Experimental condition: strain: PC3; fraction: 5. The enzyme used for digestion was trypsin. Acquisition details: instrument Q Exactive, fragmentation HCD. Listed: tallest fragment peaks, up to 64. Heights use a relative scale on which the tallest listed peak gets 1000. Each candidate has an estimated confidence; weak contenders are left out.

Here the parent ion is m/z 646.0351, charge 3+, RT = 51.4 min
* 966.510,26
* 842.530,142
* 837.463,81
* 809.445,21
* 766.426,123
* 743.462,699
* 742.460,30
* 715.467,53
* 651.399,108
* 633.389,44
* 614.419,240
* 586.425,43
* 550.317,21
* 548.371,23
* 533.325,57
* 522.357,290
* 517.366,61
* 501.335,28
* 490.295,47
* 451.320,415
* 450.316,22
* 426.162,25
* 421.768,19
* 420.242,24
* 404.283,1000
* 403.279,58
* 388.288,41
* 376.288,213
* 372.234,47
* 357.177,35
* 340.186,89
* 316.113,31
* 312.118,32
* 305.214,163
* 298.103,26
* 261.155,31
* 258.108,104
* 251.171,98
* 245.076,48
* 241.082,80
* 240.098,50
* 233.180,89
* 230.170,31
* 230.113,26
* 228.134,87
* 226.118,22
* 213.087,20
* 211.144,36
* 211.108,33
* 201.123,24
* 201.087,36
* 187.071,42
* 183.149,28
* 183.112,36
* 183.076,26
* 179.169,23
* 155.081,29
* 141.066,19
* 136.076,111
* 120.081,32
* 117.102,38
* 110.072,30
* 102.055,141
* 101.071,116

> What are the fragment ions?
y1 451.32, y2 522.36, y3 651.40, y4 766.43, y5 837.46, y6 966.51, b1 404.28, b2 501.34, b3 614.42, b4 743.46, b5 842.53, y3-18 633.39, a1 376.29, a3 586.43, a4 715.47, internal EA-18 183.08, internal PL-28 183.15, internal AD 187.07, internal EA 201.09, internal PL 211.14, internal VQ 228.13, internal QE-28 230.11, internal QE-18 240.10, internal DE 245.08, internal QE 258.11, internal EAD-18 298.10, internal EAD 316.11, internal PLE 340.19, internal EVQ 357.18, Imm-Q 101.07, Imm-E 102.06, cleaved tag 305.21

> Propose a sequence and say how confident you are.
[TMTpro]-VPLEVQEADEAK[TMTpro]
Assignment confidence: 99%
Could also be: nothing close

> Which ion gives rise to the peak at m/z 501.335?
The annotation at m/z 501.335 is b2, which stands for the first 2 residues (VP), charge 1+.

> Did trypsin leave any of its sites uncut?
None present.